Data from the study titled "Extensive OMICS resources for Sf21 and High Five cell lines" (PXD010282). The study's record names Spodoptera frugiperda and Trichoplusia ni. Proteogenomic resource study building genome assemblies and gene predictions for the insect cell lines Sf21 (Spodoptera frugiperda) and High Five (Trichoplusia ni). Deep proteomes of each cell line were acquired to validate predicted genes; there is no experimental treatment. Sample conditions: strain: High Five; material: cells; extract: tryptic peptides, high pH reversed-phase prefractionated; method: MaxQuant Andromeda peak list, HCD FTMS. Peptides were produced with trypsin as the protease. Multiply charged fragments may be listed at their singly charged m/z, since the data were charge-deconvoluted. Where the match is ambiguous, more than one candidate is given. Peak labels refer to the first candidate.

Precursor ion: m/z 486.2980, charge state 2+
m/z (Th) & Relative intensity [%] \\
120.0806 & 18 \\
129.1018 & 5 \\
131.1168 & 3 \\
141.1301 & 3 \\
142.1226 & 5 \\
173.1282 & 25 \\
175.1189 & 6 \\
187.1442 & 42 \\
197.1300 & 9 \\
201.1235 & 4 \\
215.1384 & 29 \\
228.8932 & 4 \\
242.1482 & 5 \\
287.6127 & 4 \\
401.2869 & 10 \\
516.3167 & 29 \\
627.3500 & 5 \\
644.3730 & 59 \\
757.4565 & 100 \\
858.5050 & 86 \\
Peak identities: 757.46 -> y6+, 858.51 -> y7+, 644.37 -> y5+, 187.14 -> a2+, 215.14 -> b2+, 516.32 -> y4+, 401.29 -> y3+, 197.13 -> b2-H2O+, 175.12 -> y1+, 627.35 -> y5-NH3+, 242.15 -> int LQ
Proposed peptides: {"ITLQDLIR": "99%"}
Calculated monoisotopic mass: 970.5811 Da; Error: +0.3 ppm; Explained intensity: 84%; Bonds covered: 6 of 7; Observed mass: 970.581 Da; Order not shown by the fragments: none